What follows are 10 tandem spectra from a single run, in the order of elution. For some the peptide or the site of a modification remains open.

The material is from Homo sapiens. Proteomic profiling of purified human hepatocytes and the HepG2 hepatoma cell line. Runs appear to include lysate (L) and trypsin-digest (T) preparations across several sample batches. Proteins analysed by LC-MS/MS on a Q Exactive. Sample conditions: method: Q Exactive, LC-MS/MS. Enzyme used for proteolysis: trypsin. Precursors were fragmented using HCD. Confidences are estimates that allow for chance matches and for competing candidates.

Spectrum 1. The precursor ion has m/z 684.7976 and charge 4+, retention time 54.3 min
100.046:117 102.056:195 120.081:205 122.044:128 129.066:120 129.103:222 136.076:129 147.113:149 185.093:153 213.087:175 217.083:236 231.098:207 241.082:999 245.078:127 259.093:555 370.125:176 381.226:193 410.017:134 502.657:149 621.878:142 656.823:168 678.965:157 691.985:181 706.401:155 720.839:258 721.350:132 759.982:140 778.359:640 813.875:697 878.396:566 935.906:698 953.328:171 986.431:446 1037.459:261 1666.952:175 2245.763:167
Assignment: EEEEFTTDEADETRSNETQNPHK
Certainty: strong
Other possibilities: n/a
Mods: none
Molecular formula: C110H166N32O50
Error: +6.7 ppm
Matched intensity: 72%
Bonds covered: 9 of 22
Observed mass: 2735.161 Da
Order not fixed by the main ion series: E3-T6, E12-N20, P21-H22
Peaks accounted for: 102.056 [a1] | 120.081 [imm. F] | 129.103 [y1-H2O] | 147.113 [y1] | 217.083 [internal-TD] | 231.098 [a2] | 241.082 [b2-H2O] | 245.078 [internal-DE] | 259.093 [b2] | 370.125 [b3-H2O] | 381.226 [y3] | 720.839 [y12++] | 778.359 [y13++] | 813.875 [y14++] | 878.396 [y15++] | 935.906 [y16++] | 986.431 [y17++] | 1037.459 [y9-NH3]

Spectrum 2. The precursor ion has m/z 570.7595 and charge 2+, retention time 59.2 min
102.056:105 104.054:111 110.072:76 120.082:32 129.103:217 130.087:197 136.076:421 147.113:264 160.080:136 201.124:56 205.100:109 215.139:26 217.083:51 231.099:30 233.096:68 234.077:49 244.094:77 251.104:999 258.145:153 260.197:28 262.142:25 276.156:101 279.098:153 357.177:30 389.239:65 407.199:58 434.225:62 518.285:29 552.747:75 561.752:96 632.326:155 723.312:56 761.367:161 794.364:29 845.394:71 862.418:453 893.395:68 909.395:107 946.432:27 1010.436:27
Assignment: N[+0.9840]YTENELEK
Certainty: very strong
Other possibilities: n/a
Mods: deamidation on N1
Molecular formula: C48H73N11O21
Error: +5.4 ppm
Matched intensity: 75%
Bonds covered: 7 of 8
Observed mass: 1139.504 Da
Order not fixed by the main ion series: N1-Y2
Peaks accounted for: 102.056 [imm. E] | 129.103 [y1-H2O] | 130.087 [y1-NH3] | 136.076 [imm. Y] | 147.113 [y1] | 231.099 [internal-TE] | 244.094 [internal-EN] | 251.104 [a2] | 258.145 [y2-H2O] | 276.156 [y2] | 279.098 [b2] | 357.177 [internal-NEL] | 389.239 [y3] | 518.285 [y4] | 561.752 [prec-H2O++] | 632.326 [y5] | 761.367 [y6] | 845.394 [y7-NH3] | 862.418 [y7]

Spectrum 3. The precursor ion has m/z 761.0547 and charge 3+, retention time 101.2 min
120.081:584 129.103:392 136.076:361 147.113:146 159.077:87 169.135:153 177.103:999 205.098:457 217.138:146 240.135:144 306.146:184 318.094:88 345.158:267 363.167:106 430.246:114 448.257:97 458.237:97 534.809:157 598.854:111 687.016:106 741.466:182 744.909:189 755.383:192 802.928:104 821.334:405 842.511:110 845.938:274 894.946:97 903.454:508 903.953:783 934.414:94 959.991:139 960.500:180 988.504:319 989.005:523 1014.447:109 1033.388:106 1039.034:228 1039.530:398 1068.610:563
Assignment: GFTGIDSDYEKPETPERVLK
Certainty: very strong
Other possibilities: n/a
Mods: none
Molecular formula: C101H157N25O35
Error: +6.5 ppm
Matched intensity: 85%
Bonds covered: 11 of 19
Observed mass: 2280.142 Da
Order not fixed by the main ion series: G1-F2, S7-D8, Y9-E10, P12-E13, P15-L19
Peaks accounted for: 120.081 [imm. F] | 129.103 [y1-H2O] | 136.076 [imm. Y] | 147.113 [y1] | 159.077 [internal-TG] | 177.103 [a2] | 205.098 [b2] | 306.146 [b3] | 318.094 [internal-DSD] | 345.158 [b4-H2O] | 363.167 [b4] | 458.237 [b5-H2O] | 534.809 [y9++] | 598.854 [y10++] | 741.466 [y6] | 744.909 [y12++] | 755.383 [prec-NH3+++] | 842.511 [y7] | 845.938 [y14++] | 894.946 [y15-NH3++] | 903.454 [y15++] | 903.953 [y15++ 13C] | 959.991 [y16++] | 960.500 [y16++ 13C] | 988.504 [y17++] | 989.005 [y17++ 13C] | 1039.034 [y18++] | 1039.530 [y18++ 13C] | 1068.610 [y9]

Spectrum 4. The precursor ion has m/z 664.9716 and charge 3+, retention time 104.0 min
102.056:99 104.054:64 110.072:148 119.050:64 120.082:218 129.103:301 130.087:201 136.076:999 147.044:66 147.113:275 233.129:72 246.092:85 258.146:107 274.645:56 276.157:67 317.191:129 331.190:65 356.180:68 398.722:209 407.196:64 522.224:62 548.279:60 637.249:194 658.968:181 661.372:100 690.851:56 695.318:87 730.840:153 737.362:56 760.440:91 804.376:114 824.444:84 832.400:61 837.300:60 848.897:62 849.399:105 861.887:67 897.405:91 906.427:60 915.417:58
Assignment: QAADFAEQFRSYSESEK
Certainty: strong
Other possibilities: n/a
Mods: none
Molecular formula: C86H125N23O32
Error: +3.4 ppm
Matched intensity: 57%
Bonds covered: 7 of 16
Observed mass: 1991.893 Da
Order not fixed by the main ion series: Q1-A2, E7-S15
Peaks accounted for: 102.056 [imm. E] | 120.082 [imm. F] | 129.103 [y1-H2O] | 130.087 [y1-NH3] | 136.076 [imm. Y] | 147.113 [y1] | 258.146 [y2-H2O] | 276.157 [y2] | 658.968 [prec-H2O+++] | 695.318 [y11++] | 730.840 [y12++] | 804.376 [y13++] | 861.887 [y14++] | 897.405 [y15++]

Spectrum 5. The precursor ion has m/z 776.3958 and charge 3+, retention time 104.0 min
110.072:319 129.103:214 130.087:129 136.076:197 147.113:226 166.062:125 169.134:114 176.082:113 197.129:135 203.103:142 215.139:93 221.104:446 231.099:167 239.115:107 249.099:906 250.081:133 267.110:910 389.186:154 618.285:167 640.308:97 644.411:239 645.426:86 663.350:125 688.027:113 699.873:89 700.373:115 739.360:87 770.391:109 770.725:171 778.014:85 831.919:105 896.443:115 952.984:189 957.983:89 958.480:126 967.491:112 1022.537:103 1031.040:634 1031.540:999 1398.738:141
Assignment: EHPVIESHPDNALEDLRLDK
Certainty: weak
Other possibilities: n/a
Observed mass: 2326.166 Da
Peaks accounted for: 110.072 [imm. H] | 129.103 [y1-H2O] | 130.087 [y1-NH3] | 147.113 [y1] | 169.134 [internal-PV-CO] | 197.129 [internal-PV] | 239.115 [a2] | 249.099 [b2-H2O] | 267.110 [b2] | 644.411 [y5] | 663.350 [internal-PVIESH] | 699.873 [y12++] | 700.373 [y12++ 13C] | 770.391 [prec-H2O+++] | 770.725 [prec-NH3+++] | 1031.040 [y18++] | 1031.540 [y18++ 13C] | 1398.738 [y12]

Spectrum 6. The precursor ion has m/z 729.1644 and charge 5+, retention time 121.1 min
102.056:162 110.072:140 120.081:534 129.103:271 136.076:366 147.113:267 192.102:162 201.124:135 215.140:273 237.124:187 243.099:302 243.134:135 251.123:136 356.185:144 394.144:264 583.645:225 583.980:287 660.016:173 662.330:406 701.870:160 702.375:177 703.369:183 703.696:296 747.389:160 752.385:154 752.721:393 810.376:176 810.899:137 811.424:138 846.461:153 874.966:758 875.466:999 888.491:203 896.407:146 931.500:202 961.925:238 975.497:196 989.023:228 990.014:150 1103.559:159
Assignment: ARSPYSPAEEDALFMDLPTGPRGQQAQPQRAEK
Certainty: strong
Other possibilities: n/a
Mods: none
Molecular formula: C156H245N47O52S
Error: +4.5 ppm
Matched intensity: 57%
Bonds covered: 7 of 32
Observed mass: 3640.786 Da
Order not fixed by the main ion series: A1-S6, P7-L13, P18-E32
Peaks accounted for: 102.056 [imm. E] | 120.081 [imm. F] | 129.103 [y1-H2O] | 136.076 [imm. Y] | 147.113 [y1] | 394.144 [internal-FMD] | 583.645 [y16+++] | 583.980 [y16+++ 13C] | 662.330 [b6] | 703.369 [y19+++] | 752.385 [y20+++] | 752.721 [y20+++ 13C] | 874.966 [y16++] | 875.466 [y16++ 13C] | 931.500 [y17++] | 989.023 [y18++]

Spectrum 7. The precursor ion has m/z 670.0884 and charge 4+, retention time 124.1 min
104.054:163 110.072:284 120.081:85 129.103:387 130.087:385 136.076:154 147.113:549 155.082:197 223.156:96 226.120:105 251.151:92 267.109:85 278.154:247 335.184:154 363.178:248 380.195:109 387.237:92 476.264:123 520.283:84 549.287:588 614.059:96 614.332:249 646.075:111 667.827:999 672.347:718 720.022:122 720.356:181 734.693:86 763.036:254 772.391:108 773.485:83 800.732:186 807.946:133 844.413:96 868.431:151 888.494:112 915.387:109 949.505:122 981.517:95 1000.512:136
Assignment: PGAHINAVGASRPDWRELDDELMK
Certainty: strong
Other possibilities: n/a
Mods: none
Molecular formula: C115H181N35O37S
Error: +6.2 ppm
Matched intensity: 70%
Bonds covered: 9 of 23
Observed mass: 2676.324 Da
Order not fixed by the main ion series: P1-G2, N6-D14, W15-D20
Peaks accounted for: 104.054 [imm. M] | 110.072 [imm. H] | 129.103 [y1-H2O] | 130.087 [y1-NH3] | 147.113 [y1] | 155.082 [b2] | 223.156 [internal-HI-CO] | 226.120 [b3] | 251.151 [internal-HI] | 278.154 [y2] | 335.184 [a4] | 363.178 [b4] | 476.264 [b5] | 520.283 [y4] | 667.827 [y10++] | 672.347 [b14++] | 720.022 [b20+++] | 720.356 [b20+++ 13C] | 734.693 [y19+++] | 763.036 [b21+++] | 772.391 [y20+++] | 800.732 [b22+++] | 844.413 [b23+++]

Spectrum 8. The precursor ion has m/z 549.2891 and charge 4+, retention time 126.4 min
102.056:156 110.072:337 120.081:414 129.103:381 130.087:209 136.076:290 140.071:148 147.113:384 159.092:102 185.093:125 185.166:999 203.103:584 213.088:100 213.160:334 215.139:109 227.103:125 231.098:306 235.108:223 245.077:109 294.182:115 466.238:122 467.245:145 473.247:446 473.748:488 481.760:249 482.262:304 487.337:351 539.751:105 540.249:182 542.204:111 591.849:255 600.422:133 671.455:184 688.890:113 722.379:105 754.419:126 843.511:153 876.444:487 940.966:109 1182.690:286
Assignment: VLTEDEMGHPEIGDAIARLK
Certainty: very strong
Other possibilities: n/a
Mods: none
Molecular formula: C94H156N26O32S
Error: +7.9 ppm
Matched intensity: 62%
Bonds covered: 10 of 19
Observed mass: 2193.127 Da
Order not fixed by the main ion series: V1-L2, D5-M7, G8-H9, P10-I12, G13-D14, A17-L19
Peaks accounted for: 102.056 [imm. E] | 110.072 [imm. H] | 129.103 [y1-H2O] | 130.087 [y1-NH3] | 147.113 [y1] | 185.166 [a2] | 203.103 [internal-TE-CO] | 213.088 [internal-TE-H2O] | 213.160 [b2] | 215.139 [internal-LT] | 227.103 [internal-PE] | 231.098 [internal-TE] | 245.077 [internal-ED] | 487.337 [y4] | 591.849 [y11++] | 600.422 [y5] | 671.455 [y6] | 688.890 [y13++] | 843.511 [y8] | 876.444 [y16++] | 940.966 [y17++] | 1182.690 [y11]

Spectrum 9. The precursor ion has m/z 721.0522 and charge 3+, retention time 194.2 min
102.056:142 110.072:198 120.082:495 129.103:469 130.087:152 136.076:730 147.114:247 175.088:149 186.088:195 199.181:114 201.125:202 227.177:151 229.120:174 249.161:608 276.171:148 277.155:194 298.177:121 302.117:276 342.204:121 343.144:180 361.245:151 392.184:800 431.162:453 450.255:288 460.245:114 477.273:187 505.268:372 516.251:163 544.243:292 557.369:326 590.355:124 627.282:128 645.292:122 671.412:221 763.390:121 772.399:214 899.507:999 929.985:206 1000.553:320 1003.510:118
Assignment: LYDILPGM[+15.9949]ELTPMNPVTLK
Certainty: very strong
Other possibilities: n/a
Mods: oxidation on M8
Molecular formula: C98H161N21O29S2
Error: +6.3 ppm
Matched intensity: 81%
Bonds covered: 10 of 18
Observed mass: 2160.135 Da
Order not fixed by the main ion series: L1-Y2, P6-L10, P12-M13, P15-V16, T17-L18
Peaks accounted for: 102.056 [imm. E] | 129.103 [y1-H2O] | 130.087 [y1-NH3] | 136.076 [imm. Y] | 147.114 [y1] | 199.181 [internal-IL-CO] | 201.125 [internal-VT] | 227.177 [internal-IL] | 229.120 [internal-DI] | 249.161 [a2] | 277.155 [b2] | 298.177 [internal-PVT] | 302.117 [internal-PGM[+15.9949]] | 342.204 [internal-DIL] | 343.144 [internal-PMN] | 361.245 [y3] | 392.184 [b3] | 431.162 [internal-PGM[+15.9949]E] | 450.255 [y8++] | 477.273 [a4] | 505.268 [b4] | 544.243 [internal-PGM[+15.9949]EL] | 557.369 [y5] | 645.292 [internal-PGM[+15.9949]ELT] | 671.412 [y6] | 763.390 [y14-H2O++] | 772.399 [y14++] | 899.507 [y8] | 1000.553 [y9]

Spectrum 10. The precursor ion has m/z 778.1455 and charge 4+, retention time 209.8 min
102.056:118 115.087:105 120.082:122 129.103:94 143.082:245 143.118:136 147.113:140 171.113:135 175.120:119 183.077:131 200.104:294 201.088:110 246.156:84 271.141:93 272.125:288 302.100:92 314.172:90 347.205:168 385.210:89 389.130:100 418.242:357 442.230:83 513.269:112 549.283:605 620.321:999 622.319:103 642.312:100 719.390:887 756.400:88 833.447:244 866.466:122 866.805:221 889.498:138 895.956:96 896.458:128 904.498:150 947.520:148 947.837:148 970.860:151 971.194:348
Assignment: AAELGAELGAQAISHLEEVSDEGIVAMATAR
Certainty: very strong
Other possibilities: n/a
Mods: none
Molecular formula: C131H217N37O48S
Error: +4.2 ppm
Matched intensity: 74%
Bonds covered: 15 of 30
Observed mass: 3108.553 Da
Order not fixed by the main ion series: L8-E18, V19-E22, G23-I24
Peaks accounted for: 102.056 [imm. E] | 115.087 [a2] | 143.082 [b2] | 143.118 [internal-LG-CO] | 171.113 [internal-LG] | 175.120 [y1] | 183.077 [internal-AE-H2O] | 200.104 [internal-AQ] | 201.088 [internal-AE] | 246.156 [y2] | 271.141 [internal-AQA] | 272.125 [b3] | 302.100 [internal-DEG] | 314.172 [internal-AEL] | 347.205 [y3] | 385.210 [b4] | 389.130 [internal-SDEG] | 418.242 [y4] | 442.230 [b5] | 513.269 [b6] | 549.283 [y5] | 620.321 [y6] | 642.312 [b7] | 719.390 [y7] | 889.498 [y9] | 895.956 [b18++] | 896.458 [b18++ 13C]